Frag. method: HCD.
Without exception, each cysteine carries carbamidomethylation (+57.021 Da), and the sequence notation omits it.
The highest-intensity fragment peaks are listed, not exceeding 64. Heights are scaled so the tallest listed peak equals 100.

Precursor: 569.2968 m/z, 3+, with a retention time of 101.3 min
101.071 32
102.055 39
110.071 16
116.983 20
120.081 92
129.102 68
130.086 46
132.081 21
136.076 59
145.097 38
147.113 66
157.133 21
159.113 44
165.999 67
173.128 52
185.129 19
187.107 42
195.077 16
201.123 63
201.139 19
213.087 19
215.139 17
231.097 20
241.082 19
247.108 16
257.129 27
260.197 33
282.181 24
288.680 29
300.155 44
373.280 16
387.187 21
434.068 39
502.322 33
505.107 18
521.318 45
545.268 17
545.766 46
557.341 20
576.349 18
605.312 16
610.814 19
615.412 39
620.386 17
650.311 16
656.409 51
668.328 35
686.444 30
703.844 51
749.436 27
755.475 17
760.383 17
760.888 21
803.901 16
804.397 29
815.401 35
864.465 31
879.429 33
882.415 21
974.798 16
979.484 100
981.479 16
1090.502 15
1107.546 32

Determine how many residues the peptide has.
A total of 15 residues.

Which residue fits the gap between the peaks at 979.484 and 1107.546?
The spacing of 128.062 matches glutamine (Q), whose residue mass is 128.059.

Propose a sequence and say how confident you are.
VSLADLQN[Deamidated]DEVAFRK
Confidence in the match: 98%
Not ruled out: none found

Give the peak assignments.
101.07 = Imm-Q, 102.06 = Imm-E, 120.08 = Imm-F, 129.10 = y1-H2O, 130.09 = y1-NH3, 147.11 = y1, 159.11 = a2, 187.11 = b2, 282.18 = b3-H2O, 300.16 = int LAD, 387.19 = int SLAD, 521.32 = y4, 545.27 = y9-H2O++, 545.77 = y9-NH3++, 610.81 = y10++, 620.39 = y5, 668.33 = y11++, 703.84 = y12++, 749.44 = y6, 760.38 = y13++, 760.89 = y13++ iso1, 803.90 = y14++, 804.40 = y14++ iso1, 864.47 = y7, 979.48 = y8, 1090.50 = y9-NH3, 1107.55 = y9

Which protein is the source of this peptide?
Small ribosomal subunit protein eS1 (RPS3A, P61247), residues 69 to 83.

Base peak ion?
The signal at m/z 979.484 corresponds to y8, namely the last 8 residues (NDEVAFRK), charge 1+.